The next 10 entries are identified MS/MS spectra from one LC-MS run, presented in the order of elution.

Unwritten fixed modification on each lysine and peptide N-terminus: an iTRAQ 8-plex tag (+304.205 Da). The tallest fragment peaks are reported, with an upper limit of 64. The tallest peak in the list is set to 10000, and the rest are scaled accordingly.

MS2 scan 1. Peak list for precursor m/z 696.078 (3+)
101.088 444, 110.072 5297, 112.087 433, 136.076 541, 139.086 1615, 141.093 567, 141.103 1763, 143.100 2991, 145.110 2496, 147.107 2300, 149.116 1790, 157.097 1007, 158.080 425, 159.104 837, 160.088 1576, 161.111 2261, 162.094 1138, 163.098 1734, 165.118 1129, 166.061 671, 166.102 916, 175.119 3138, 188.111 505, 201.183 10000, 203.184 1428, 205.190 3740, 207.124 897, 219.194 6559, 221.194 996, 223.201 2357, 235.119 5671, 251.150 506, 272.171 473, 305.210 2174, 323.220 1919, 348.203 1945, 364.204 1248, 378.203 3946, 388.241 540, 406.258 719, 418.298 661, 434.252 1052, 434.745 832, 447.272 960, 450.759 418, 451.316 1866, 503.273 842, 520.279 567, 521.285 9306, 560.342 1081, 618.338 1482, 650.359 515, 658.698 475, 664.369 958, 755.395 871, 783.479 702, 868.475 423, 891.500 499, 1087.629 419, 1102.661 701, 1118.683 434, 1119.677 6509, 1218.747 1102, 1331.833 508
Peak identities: H immonium = 110.072 | R-17 immonium = 112.087 | y1 = 175.119 | whole tag = 305.210 | internal PHL = 348.203 | b4^2 = 378.203 | b1 = 406.258 | b5^2 = 434.745 | internal PHLV = 447.272 | b2-18 = 503.273 | b2 = 521.285 | y7^2 = 560.342 | b3 = 618.338 | b4 = 755.395 | y11^2 = 783.479 | b5 = 868.475 | y7-17 = 1102.661 | y7 = 1119.677 | y8 = 1218.747 | y9 = 1331.833
Likeliest peptide: TDPHLVPSITNKR
Match confidence: 0.99
Intensity explained: 38%; Cleavages seen: 7 of 12; Measured neutral mass: 2085.212 Da

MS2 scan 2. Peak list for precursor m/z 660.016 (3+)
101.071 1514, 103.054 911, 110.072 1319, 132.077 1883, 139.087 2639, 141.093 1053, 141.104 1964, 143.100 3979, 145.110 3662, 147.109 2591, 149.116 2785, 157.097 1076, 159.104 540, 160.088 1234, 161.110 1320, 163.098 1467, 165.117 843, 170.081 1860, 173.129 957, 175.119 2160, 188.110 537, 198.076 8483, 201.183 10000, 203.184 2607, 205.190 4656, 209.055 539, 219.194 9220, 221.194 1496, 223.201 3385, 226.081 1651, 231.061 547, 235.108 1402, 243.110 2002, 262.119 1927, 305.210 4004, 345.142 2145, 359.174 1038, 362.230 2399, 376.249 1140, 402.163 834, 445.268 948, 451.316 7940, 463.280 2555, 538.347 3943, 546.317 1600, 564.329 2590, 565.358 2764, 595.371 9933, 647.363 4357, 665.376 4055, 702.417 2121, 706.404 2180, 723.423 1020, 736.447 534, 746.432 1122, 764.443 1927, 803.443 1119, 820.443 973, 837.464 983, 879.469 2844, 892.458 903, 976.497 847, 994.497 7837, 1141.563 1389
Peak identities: Q immonium = 101.071 | whole tag = 305.210 | b1 = 362.230 | b2-18 = 445.268 | y1 = 451.316 | b2 = 463.280 | y2 = 538.347 | b3-18 = 546.317 | b3 = 564.329 | y3 = 595.371 | b4-18 = 647.363 | b4 = 665.376 | y4-17 = 706.404 | y4 = 723.423 | a5 = 736.447 | b5-18 = 746.432 | b5 = 764.443 | y5-17 = 820.443 | y5 = 837.464 | b6 = 879.469 | b7 = 994.497 | b8 = 1141.563
Likeliest peptide: GTTTVDDFNQGSK
Match confidence: 0.99
Intensity explained: 41%; Cleavages seen: 12 of 12; Source protein: Dihydropyrimidinase like 3 (A0A3Q1GHY4); Measured neutral mass: 1977.026 Da

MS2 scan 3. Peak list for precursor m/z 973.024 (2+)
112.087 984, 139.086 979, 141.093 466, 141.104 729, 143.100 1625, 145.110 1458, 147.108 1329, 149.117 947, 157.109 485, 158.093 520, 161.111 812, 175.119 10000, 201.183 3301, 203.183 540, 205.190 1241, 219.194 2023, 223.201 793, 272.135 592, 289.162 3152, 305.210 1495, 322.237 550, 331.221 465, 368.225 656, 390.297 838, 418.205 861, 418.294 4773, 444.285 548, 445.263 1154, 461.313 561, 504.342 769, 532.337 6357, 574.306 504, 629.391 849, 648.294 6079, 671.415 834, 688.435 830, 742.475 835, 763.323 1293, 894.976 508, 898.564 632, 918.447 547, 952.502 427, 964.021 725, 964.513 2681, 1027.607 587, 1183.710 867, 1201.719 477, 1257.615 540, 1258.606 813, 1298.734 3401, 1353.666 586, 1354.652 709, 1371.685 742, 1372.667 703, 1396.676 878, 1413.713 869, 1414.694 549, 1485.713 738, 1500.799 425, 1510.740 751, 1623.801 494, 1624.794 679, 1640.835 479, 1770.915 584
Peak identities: R-17 immonium = 112.087 | y1-18 = 157.109 | y1-17 = 158.093 | y1 = 175.119 | whole tag = 305.210 | y2 = 331.221 | a1 = 390.297 | b1 = 418.294 | y3 = 445.263 | a2 = 504.342 | b2 = 532.337 | y4 = 574.306 | b3 = 629.391 | b4 = 742.475 | b6 = 898.564 | y7 = 918.447 | parent-18^2 = 964.021 | parent-17^2 = 964.513 | b7 = 1027.607 | y12-17 = 1396.676 | y12 = 1413.713 | b11 = 1500.799 | y13-17 = 1510.740 | b13 = 1770.915
Likeliest peptide: LNPIGVENTEENRR
Match confidence: 0.98
Intensity explained: 46%; Cleavages seen: 10 of 13; Source protein: Fructose-bisphosphate aldolase (A0A3Q1ERN4); Measured neutral mass: 1944.033 Da

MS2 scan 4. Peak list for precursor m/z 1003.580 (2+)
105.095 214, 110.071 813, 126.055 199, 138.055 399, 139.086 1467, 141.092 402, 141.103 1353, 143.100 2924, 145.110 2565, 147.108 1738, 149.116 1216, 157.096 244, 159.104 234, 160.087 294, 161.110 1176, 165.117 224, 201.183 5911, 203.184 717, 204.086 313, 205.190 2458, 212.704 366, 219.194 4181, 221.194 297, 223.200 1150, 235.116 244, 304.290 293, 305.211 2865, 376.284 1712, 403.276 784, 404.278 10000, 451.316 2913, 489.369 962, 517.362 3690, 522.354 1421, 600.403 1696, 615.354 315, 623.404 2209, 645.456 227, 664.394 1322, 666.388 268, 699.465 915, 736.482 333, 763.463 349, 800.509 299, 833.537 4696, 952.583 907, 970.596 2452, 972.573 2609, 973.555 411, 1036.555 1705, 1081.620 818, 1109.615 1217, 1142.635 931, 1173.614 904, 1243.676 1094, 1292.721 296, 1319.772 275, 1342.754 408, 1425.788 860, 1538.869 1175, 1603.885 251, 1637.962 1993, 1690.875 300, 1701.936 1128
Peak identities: H immonium = 110.071 | internal HP = 235.116 | whole tag = 305.211 | a1 = 376.284 | b1 = 404.278 | y1 = 451.316 | a2 = 489.369 | b2 = 517.362 | y2 = 522.354 | y3 = 623.404 | b3 = 664.394 | b4-64 = 699.465 | y4 = 736.482 | b4 = 763.463 | b5-64 = 800.509 | y5 = 833.537 | y6-18 = 952.583 | y6 = 970.596 | b7 = 1036.555 | b8-64 = 1109.615 | y8 = 1142.635 | b8 = 1173.614 | y9 = 1243.676 | y10 = 1342.754 | y11-64 = 1425.788 | y12-64 = 1538.869
Likeliest peptide: VIM(ox)VTGDHPITAK
Match confidence: 0.99
Intensity explained: 53%; Cleavages seen: 11 of 12; Measured neutral mass: 2005.145 Da

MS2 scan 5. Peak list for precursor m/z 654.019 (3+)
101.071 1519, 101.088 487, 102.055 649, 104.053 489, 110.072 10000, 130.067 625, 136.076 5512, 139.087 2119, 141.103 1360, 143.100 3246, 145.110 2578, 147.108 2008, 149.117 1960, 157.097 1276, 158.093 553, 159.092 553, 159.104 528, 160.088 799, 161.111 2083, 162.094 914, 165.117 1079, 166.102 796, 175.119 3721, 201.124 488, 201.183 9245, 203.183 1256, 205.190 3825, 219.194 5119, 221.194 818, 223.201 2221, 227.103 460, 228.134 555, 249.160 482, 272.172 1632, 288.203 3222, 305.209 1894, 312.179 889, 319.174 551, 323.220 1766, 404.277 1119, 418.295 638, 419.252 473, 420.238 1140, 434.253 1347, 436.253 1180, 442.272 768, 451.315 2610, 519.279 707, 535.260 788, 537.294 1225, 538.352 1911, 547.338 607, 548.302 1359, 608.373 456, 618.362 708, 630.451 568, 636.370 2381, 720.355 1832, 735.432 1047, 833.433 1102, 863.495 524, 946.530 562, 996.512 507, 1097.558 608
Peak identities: Q immonium = 101.071 | M immonium = 104.053 | H immonium = 110.072 | Y immonium = 136.076 | y1-17 = 158.093 | y1 = 175.119 | y2 = 312.179 | b1 = 436.253 | b2 = 537.294 | y4 = 548.302 | a3 = 608.373 | b3-18 = 618.362 | b3 = 636.370 | y6 = 720.355 | b4 = 735.432 | y7 = 833.433 | b5 = 863.495 | b6-18 = 946.530 | y8 = 996.512 | y9 = 1097.558
Likeliest peptide: MTVVQTYIGDVHHR
Match confidence: 0.99
Intensity explained: 34%; Cleavages seen: 11 of 13; Source protein: Calcium-transporting ATPase (A0A3Q1EGS4); Measured neutral mass: 1959.035 Da

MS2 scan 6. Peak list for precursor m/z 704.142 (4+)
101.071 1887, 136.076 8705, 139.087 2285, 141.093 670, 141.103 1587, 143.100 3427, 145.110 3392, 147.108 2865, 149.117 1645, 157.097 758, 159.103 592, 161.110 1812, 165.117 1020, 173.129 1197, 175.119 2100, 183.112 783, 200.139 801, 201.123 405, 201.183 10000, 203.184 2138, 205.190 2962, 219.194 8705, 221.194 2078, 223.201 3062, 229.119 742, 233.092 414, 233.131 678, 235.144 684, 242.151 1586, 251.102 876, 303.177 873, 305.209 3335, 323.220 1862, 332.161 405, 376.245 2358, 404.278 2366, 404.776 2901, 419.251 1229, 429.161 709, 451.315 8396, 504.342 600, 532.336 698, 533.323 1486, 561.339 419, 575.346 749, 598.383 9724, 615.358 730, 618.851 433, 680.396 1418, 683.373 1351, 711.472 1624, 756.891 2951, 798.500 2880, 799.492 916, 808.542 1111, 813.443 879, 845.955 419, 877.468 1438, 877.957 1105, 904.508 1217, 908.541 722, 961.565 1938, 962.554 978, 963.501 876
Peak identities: Q immonium = 101.071 | Y immonium = 136.076 | whole tag = 305.209 | b1 = 376.245 | b2^2 = 404.776 | internal PTDD = 429.161 | y1 = 451.315 | b5^2 = 561.339 | y2 = 598.383 | b6^2 = 618.851 | b7^2 = 683.373 | y3 = 711.472 | b8^2 = 756.891 | y4 = 798.500 | b2 = 808.542 | b9^2 = 813.443 | b10^2 = 877.468 | y5 = 961.565
Likeliest peptide: AKPTDDEM(ox)LQVYSLFK
Match confidence: 0.99
Intensity explained: 41%; Cleavages seen: 13 of 15; Measured neutral mass: 2812.539 Da

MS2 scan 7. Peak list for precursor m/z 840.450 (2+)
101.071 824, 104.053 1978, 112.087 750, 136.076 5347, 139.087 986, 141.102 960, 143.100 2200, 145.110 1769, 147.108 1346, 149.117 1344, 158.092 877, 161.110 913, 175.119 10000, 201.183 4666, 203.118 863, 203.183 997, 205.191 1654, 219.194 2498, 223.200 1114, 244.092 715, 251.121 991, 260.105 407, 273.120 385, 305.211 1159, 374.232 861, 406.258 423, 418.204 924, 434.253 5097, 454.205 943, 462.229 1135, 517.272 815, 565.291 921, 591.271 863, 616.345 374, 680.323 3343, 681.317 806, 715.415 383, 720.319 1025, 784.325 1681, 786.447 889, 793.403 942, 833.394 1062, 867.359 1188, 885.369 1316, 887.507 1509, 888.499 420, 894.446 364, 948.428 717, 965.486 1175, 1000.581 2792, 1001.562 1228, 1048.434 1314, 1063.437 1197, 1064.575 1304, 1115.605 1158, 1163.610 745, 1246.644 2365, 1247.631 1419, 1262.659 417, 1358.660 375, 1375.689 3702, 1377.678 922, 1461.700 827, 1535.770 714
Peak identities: M immonium = 104.053 | R-17 immonium = 112.087 | y1-17 = 158.092 | y1 = 175.119 | internal GAD = 244.092 | y2-17 = 273.120 | whole tag = 305.211 | a1 = 406.258 | y4 = 418.204 | b1 = 434.253 | y5 = 517.272 | b2 = 565.291 | y6 = 616.345 | b3 = 680.323 | y7 = 715.415 | y8 = 786.447 | b4 = 793.403 | y9 = 887.507 | b5 = 894.446 | b6 = 965.486 | y10 = 1000.581 | b7 = 1064.575 | y11 = 1115.605 | b8 = 1163.610 | y12 = 1246.644
Likeliest peptide: EMDITAVVVGADR
Match confidence: 0.99
Intensity explained: 44%; Cleavages seen: 10 of 12; Source protein: Methylthioribose-1-phosphate isomerase (MRI1, A0A3Q1EUH1); Measured neutral mass: 1678.885 Da

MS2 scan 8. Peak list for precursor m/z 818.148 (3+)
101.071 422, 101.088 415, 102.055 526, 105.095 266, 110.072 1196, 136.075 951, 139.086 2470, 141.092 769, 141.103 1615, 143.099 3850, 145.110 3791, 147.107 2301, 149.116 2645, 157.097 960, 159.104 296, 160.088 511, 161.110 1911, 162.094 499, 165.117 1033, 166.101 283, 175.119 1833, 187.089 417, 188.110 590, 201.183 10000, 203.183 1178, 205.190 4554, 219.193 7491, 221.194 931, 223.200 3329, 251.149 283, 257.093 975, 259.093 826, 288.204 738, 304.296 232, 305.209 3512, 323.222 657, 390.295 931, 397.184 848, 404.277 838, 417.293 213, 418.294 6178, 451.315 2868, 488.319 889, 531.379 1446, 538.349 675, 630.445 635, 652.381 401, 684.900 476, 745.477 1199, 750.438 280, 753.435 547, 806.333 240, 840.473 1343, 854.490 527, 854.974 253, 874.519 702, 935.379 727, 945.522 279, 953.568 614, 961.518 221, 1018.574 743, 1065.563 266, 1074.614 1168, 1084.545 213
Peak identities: Q immonium = 101.071 | E immonium = 102.055 | whole tag = 305.209 | a1 = 390.295 | b1 = 418.294 | y1 = 451.315 | b2 = 531.379 | y2 = 538.349 | b3 = 630.445 | y3 = 652.381 | b4 = 745.477 | b10^2 = 750.438 | y4 = 753.435 | y5 = 840.473 | y12^2 = 854.490 | b5 = 874.519 | y6 = 953.568 | y14^2 = 961.518
Likeliest peptide: IIVDELRQEVISTNSK
Match confidence: 0.99
Intensity explained: 26%; Cleavages seen: 11 of 15; Source protein: Small ribosomal subunit protein RACK1 (A0A3Q1ETR9); Measured neutral mass: 2451.422 Da

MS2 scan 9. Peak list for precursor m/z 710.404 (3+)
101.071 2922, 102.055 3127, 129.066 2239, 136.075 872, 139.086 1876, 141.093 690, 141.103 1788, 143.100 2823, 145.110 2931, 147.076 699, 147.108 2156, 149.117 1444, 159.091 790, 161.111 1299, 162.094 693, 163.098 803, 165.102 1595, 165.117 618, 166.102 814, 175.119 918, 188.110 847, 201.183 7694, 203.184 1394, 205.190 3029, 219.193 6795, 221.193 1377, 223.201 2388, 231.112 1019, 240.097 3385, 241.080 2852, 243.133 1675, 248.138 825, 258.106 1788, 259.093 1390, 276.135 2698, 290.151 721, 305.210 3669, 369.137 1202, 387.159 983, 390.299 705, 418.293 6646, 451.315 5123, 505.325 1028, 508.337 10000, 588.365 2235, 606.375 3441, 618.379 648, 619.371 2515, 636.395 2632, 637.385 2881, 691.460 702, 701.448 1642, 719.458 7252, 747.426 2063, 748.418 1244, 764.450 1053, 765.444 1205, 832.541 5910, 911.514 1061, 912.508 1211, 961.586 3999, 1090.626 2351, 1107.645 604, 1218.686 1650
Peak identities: Q immonium = 101.071 | E immonium = 102.055 | internal EQ-18 = 240.097 | internal EE-18 = 241.080 | internal LE = 243.133 | internal QF-28 = 248.138 | internal EQ = 258.106 | internal EE = 259.093 | internal QF = 276.135 | whole tag = 305.210 | a1 = 390.299 | b1 = 418.293 | y1 = 451.315 | b2 = 505.325 | y2 = 508.337 | b3-18 = 588.365 | b3 = 606.375 | y3-17 = 619.371 | y3 = 636.395 | a4 = 691.460 | b4-18 = 701.448 | b4 = 719.458 | y4-17 = 747.426 | y4 = 764.450 | b5 = 832.541 | y5 = 911.514 | b6 = 961.586 | b7 = 1090.626 | b8 = 1218.686
Likeliest peptide: ISTLLEEQFQQGK
Match confidence: 0.99
Intensity explained: 59%; Cleavages seen: 12 of 12; Measured neutral mass: 2128.190 Da

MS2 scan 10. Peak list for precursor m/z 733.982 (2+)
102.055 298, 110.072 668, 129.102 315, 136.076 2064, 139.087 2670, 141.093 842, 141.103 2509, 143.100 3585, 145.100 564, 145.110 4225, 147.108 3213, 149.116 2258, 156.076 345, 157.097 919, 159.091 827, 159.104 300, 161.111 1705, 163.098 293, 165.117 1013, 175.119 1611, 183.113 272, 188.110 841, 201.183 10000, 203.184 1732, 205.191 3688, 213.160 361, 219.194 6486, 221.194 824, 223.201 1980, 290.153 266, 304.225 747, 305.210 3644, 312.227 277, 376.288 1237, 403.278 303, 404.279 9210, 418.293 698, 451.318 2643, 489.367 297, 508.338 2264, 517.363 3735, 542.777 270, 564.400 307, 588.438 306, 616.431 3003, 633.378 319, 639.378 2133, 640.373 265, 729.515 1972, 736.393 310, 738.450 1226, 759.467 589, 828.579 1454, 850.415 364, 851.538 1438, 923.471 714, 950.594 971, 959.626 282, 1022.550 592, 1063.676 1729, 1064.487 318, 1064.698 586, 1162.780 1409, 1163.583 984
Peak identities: whole tag = 305.210 | internal VLV = 312.227 | a1 = 376.288 | b1 = 404.279 | y1 = 451.318 | a2 = 489.367 | y2 = 508.338 | b2 = 517.363 | a3 = 588.438 | b3 = 616.431 | y3 = 639.378 | b4 = 729.515 | y4 = 738.450 | b5 = 828.579 | y5 = 851.538 | y6 = 950.594 | b6 = 959.626 | y7 = 1063.676
Likeliest peptide: VLVLVMGK
Match confidence: 0.99
Intensity explained: 37%; Cleavages seen: 7 of 7; Measured neutral mass: 1465.949 Da

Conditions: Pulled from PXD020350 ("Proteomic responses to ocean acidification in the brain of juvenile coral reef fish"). Species: Acanthochromis polyacanthus. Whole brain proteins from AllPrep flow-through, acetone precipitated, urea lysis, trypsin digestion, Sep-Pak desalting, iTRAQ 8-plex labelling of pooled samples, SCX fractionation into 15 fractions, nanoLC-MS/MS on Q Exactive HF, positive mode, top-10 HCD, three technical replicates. Conditions of this sample: material: whole brain; time: juvenile, 5 weeks old; extract: protein, tryptic peptides, SCX fractionated; mixed channels: control and elevated CO2 (short-term, long-term, inter-generational) for sensitive and tolerant parental phenotypes. Protease used: trypsin. Instrument = Q Exactive HF.